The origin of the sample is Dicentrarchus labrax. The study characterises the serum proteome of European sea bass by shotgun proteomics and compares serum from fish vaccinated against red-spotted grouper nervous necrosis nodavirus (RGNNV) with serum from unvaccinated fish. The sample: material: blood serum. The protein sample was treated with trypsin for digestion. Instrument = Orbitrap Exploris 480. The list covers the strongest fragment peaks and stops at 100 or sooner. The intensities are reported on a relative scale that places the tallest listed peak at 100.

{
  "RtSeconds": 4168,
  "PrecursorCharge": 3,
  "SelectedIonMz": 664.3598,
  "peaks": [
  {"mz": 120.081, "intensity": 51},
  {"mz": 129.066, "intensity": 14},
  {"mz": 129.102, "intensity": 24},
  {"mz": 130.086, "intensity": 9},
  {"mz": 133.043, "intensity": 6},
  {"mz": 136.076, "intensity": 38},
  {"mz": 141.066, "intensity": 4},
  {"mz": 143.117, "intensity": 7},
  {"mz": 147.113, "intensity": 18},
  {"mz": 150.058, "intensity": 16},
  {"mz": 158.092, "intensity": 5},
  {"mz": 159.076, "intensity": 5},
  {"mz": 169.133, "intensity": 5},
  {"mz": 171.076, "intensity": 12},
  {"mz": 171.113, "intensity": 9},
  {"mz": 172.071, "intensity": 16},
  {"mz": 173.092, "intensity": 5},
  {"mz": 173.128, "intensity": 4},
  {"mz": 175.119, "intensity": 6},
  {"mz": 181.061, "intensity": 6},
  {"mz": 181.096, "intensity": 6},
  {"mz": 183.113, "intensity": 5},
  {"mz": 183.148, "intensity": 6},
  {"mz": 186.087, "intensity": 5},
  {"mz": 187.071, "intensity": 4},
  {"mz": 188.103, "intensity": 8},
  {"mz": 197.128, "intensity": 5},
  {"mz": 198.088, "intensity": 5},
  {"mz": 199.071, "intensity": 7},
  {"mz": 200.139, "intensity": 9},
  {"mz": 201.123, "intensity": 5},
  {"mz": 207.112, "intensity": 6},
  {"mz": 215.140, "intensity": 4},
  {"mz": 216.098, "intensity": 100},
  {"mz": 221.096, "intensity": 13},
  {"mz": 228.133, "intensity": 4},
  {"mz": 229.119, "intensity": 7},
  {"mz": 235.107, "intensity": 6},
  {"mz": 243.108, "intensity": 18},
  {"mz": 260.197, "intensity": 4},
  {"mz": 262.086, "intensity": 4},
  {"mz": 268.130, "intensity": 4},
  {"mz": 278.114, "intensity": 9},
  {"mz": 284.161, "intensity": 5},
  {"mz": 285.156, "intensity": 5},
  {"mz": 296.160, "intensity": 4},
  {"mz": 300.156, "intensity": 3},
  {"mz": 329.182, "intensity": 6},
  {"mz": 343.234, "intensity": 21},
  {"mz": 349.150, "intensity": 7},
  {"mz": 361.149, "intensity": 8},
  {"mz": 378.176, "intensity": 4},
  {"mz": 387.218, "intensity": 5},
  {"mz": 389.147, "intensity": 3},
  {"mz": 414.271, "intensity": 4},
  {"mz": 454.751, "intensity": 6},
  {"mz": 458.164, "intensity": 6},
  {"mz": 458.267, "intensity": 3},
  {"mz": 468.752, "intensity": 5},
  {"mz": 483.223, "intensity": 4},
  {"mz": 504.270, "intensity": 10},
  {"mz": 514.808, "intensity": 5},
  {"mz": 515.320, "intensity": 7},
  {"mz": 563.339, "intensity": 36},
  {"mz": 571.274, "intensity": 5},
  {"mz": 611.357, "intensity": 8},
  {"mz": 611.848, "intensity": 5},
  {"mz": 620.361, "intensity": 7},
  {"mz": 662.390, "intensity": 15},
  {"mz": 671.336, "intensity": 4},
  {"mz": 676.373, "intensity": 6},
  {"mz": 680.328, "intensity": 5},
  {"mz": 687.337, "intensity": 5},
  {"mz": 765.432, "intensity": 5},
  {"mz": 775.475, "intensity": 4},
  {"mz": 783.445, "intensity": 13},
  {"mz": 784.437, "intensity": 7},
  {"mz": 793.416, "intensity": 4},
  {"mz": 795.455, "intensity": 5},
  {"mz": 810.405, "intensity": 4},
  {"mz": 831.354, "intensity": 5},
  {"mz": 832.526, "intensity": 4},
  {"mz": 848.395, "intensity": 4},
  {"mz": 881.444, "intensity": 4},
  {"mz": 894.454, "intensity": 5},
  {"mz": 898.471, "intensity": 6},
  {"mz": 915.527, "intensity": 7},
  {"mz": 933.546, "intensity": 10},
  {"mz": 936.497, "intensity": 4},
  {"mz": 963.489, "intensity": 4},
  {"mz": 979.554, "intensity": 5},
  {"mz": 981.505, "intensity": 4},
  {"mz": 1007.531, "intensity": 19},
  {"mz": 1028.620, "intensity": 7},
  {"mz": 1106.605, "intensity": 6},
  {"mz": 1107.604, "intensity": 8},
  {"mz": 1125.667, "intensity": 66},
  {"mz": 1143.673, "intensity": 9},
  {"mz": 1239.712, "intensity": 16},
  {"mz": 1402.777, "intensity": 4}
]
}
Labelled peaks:
m/z 147.113: y1
m/z 343.234: y3
m/z 414.271: y4
m/z 515.320: y5
m/z 662.390: y6
m/z 775.475: y7
m/z 933.546: y9
m/z 1143.673: y11
m/z 216.098: b2
m/z 329.182: b3
m/z 848.395: b8
m/z 129.102: y1-H2O
m/z 130.086: y1-NH3
m/z 915.527: y9-H2O
m/z 458.267: y9-H2O++
m/z 1028.620: y10-H2O
m/z 514.808: y10-H2O++
m/z 1125.667: y11-H2O
m/z 563.339: y11-H2O++
m/z 1239.712: y12-H2O
m/z 620.361: y12-H2O++
m/z 1402.777: y13-H2O
m/z 936.497: y18-H2O++
m/z 198.088: b2-H2O
m/z 199.071: b2-NH3
m/z 483.223: b5-NH3
m/z 831.354: b8-NH3
m/z 188.103: a2
m/z 141.066: internal-TG-H2O
m/z 143.117: internal-IG-CO
m/z 158.092: internal-NA-CO
m/z 159.076: internal-TG
m/z 169.133: internal-PV-CO
m/z 171.113: internal-IG
m/z 172.071: internal-GN
m/z 173.092: internal-TA
m/z 186.087: internal-NA
m/z 197.128: internal-PV
m/z 200.139: internal-NI-CO
m/z 207.112: internal-AY-CO
m/z 215.140: internal-LT
m/z 228.133: internal-NI
m/z 235.107: internal-AY
m/z 243.108: internal-GNA
m/z 278.114: internal-YN
m/z 285.156: internal-NIG
m/z 349.150: internal-NAY
m/z 120.081: imm(F)
m/z 136.076: imm(Y)
Peptide: TNIGNAYNPLTGIFTAPVK
Confidence in the match: confident, 99%
Chemical formula: C91H143N23O27
Explained intensity: 67%
Bond coverage: 10 of 18
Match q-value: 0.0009
Protein: C1q domain-containing protein (LOC127368403, A0A8C4E9R9)
Neutral mass: 1990.058 Da
Residues the ladder does not order: T1-N2, G4-N8, P9-L10, T11-G12, P17-V18